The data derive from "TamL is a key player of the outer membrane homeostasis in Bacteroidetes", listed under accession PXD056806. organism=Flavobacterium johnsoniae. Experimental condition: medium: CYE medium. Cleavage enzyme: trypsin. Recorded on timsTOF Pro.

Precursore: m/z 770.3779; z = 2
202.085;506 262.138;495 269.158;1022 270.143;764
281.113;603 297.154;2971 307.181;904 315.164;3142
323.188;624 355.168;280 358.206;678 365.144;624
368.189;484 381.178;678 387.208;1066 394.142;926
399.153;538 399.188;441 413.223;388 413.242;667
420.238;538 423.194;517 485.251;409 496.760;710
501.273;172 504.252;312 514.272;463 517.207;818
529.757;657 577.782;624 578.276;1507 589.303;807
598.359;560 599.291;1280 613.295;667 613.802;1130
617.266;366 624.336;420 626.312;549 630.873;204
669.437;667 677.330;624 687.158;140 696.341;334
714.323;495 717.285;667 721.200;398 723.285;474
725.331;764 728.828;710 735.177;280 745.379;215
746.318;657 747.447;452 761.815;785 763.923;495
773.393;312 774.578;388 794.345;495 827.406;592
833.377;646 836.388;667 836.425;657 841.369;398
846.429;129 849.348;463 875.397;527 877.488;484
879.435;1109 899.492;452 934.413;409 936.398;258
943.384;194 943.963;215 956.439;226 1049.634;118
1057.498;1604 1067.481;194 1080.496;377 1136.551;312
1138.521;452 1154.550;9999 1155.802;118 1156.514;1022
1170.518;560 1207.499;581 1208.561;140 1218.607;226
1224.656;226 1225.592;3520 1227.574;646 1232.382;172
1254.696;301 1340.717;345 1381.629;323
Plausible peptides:
  NSIAPTEIDNYFR (confidence 0.99)
Mods: none; Precursor mass error: +3.1 ppm; Intensity explained: 41%; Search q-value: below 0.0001; Organism: Flavobacterium johnsoniae; Precursor neutral mass: 1538.741 Da; Order not shown by the fragments: N1-S2, Y11-R13
Labelled peaks: {"y3": 485.251, "y4": 599.291, "y5": 714.323, "y6": 827.406, "y7": 956.439, "y8": 1057.498, "y9": 1154.550, "y9(2+)": 577.782, "y10": 1225.592, "y10(2+)": 613.295, "b2": 202.085, "b3": 315.164, "y9-18": 1136.551, "y10-17": 1208.561, "b3-18": 297.154, "b4-18": 368.189, "int APT": 270.143, "int APTE": 399.188}